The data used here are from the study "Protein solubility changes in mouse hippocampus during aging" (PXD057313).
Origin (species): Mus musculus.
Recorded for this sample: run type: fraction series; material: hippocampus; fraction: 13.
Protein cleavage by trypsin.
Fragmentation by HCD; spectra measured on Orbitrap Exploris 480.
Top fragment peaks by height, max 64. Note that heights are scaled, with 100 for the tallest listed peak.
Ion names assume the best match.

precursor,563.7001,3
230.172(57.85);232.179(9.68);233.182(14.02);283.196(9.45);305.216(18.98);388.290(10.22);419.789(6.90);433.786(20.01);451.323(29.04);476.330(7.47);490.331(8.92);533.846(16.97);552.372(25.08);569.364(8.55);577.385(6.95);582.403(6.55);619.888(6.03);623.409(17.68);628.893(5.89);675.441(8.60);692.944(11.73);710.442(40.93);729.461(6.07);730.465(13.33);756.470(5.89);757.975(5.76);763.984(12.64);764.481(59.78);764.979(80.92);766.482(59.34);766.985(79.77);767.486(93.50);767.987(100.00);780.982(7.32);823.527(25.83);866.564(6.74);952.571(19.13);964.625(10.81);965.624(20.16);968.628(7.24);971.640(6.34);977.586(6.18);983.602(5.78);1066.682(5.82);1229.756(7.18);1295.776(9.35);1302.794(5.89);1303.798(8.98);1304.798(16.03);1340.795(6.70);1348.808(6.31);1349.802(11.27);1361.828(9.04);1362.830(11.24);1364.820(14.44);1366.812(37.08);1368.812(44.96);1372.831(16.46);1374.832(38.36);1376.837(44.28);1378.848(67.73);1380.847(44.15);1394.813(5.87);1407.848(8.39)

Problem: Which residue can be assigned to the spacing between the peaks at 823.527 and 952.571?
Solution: For a gap of 129.044, the match is glutamate (E), with residue mass 129.043.

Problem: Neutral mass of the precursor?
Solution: Applying (m/z − 1.00728) × 3 yields 1688.078 Da.

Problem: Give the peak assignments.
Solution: 451.323 is y1 | 552.372 is y2 | 623.409 is y3 | 710.442 is y4 | 823.527 is y5 | 952.571 is y6 | 866.564 is b2 | 433.786 is b2 2+ | 490.331 is b3 2+ | 1066.682 is b4 | 533.846 is b4 2+ | 569.364 is b5 2+ | 619.888 is b6 2+ | 305.216 is tag ion

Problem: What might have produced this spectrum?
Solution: {"(+304.21)-K(+304.21)ELSATK(+304.21)": 0.99}

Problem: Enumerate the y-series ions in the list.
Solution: y1, y2, y3, y4, y5 and y6.